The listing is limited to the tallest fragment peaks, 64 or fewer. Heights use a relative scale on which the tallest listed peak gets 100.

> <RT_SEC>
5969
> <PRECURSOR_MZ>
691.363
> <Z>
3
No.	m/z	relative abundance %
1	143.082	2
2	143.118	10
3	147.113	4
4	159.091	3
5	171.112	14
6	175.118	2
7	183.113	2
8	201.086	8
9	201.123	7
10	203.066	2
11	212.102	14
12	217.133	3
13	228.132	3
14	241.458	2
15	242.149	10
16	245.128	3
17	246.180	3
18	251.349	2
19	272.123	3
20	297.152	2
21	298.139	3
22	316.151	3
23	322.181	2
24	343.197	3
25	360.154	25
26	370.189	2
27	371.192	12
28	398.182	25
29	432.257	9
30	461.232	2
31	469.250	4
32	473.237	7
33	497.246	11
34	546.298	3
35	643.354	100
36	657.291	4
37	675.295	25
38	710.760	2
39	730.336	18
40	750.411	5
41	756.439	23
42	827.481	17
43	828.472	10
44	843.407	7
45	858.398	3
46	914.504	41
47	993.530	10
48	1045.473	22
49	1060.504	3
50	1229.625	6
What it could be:
1. VAAEPFDISDLSALPNWVK | 0.99
PTMs: none | Molecular formula: C96H146N22O29 | Protein: NAD(P)-binding protein (SMACR_09253, A0A8S8ZNH6) | Position in protein: 54-72 | Taxon: Sordaria macrospora | Neutral mass: 2071.067 Da
Peak annotations:
147.113,y1
246.180,y2
432.257,y3
546.298,y4
643.354,y5
322.181,y5++
756.439,y6
827.481,y7
914.504,y8
171.112,b2
242.149,b3
371.192,b4
730.336,b7
1045.473,b10
143.118,a2
343.197,a4
143.082,int. AA
183.113,int. IS-H2O
201.086,int. AE
201.123,int. IS
203.066,int. SD
212.102,int. PN
217.133,int. PF-CO
245.128,int. PF
272.123,int. AAE
298.139,int. AEP
316.151,int. DIS
360.154,int. PFD
398.182,int. PNW
473.237,int. PFDI
497.246,int. PNWV
675.295,int. PFDISD
159.091,immonium W

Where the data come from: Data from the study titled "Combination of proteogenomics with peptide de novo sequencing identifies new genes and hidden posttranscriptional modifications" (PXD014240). The biological material was derived from Sordaria macrospora. Sample conditions: strain: R19027 (wild type); genotype: wild type; genome: PRJNA391581; material: mycelium; time: 7 days; medium: BMM liquid medium; method: trypsin digestion, pH 8. The proteins underwent trypsin digestion.